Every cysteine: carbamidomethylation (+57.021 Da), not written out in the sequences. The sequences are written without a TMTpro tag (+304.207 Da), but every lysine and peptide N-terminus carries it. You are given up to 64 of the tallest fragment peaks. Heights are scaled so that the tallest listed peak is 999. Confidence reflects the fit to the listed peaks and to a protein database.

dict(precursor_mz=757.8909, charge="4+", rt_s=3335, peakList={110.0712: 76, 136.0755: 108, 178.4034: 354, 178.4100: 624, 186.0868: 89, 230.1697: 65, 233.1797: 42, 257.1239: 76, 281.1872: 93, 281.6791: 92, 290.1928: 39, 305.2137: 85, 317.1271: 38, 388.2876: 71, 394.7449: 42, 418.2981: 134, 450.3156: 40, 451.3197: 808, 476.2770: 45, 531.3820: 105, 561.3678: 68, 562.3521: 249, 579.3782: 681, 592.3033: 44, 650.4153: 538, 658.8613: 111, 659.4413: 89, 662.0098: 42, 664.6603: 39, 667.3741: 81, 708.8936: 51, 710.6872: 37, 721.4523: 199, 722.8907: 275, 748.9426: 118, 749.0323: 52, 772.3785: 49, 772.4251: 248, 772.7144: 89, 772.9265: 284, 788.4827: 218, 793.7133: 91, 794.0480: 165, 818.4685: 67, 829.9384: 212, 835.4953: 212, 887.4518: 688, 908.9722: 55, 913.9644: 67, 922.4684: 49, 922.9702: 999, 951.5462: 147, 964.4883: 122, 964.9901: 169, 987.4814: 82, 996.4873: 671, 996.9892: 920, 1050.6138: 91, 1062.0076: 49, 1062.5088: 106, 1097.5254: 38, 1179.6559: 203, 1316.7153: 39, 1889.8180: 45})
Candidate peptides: {"ILQEYVEHQVDDAM[+15.9949]MANAAQK": "fairly high, 90%", "ILQEYVEHQVDDAMM[+15.9949]ANAAQK": "very low, 5%"}
Localization is not certain.
Formula: C118[13C]14H212N30[15N]4O42S2
Precursor error: +1.8 ppm
Backbone bonds with an ion: 20 of 20
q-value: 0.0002
Source protein: Asparagine synthetase [glutamine-hydrolyzing] (ASNS, P08243)
Protein positions: 484-504
Taxon: Homo sapiens
Assigned peaks (first sequence): 110.0712 imm H; 136.0755 imm Y; 186.0868 int AN; 257.1239 int ANA; 281.6791 y2-NH3++; 290.1928 y2++; 305.2137 intact tag; 317.1271 int MAN; 418.2981 b1; 451.3197 y1; 531.3820 b2; 561.3678 y2-H2O; 562.3521 y2-NH3; 579.3782 y2; 650.4153 y3; 658.8613 b8++; 659.4413 b3; 721.4523 y4; 722.8907 b9++; 772.4251 b10++; 772.9265 b10++ isotope; 788.4827 b4; 818.4685 y5-NH3; 829.9384 b11++; 835.4953 y5; 887.4518 b12++; 913.9644 b13-H2O++; 922.9702 b13++; 951.5462 b5; 987.4814 b14-H2O++; 996.4873 b14++; 996.9892 b14++ isotope; 1050.6138 b6; 1062.0076 b15++; 1062.5088 b15++ isotope; 1097.5254 b16++; 1179.6559 b7; 1316.7153 b8

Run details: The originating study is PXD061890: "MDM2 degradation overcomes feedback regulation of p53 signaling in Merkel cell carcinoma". The biological material was derived from Homo sapiens. Peptides were generated by digestion with trypsin. For these measurements the instrument was Orbitrap Fusion Lumos and fragmentation was done by HCD.